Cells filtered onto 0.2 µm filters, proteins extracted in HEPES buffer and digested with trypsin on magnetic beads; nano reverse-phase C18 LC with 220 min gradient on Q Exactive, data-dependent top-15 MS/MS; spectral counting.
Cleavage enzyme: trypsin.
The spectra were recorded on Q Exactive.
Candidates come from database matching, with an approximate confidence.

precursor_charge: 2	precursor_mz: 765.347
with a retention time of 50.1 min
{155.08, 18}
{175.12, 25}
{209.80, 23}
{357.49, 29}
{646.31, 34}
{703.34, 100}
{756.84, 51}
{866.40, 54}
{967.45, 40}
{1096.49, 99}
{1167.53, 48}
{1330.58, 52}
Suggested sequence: QAYAETYGPTTGDR
Reliability: 99%
Modified residues: none; Calculated mass: 1528.6794 Da; Bonds covered: 8 of 13; Observed mass: 1528.679 Da; Residues the ladder does not order: Q1-A2, P9-D13
Peak identities: 175.12 = y1 +R | 646.31 = y6 | 703.34 = y7 +G | 866.40 = y8 +Y | 967.45 = y9 +T | 1096.49 = y10 +E | 1167.53 = y11 +A | 1330.58 = y12 +Y | 756.84 = parent-NH3 2+ | 155.08 = int GP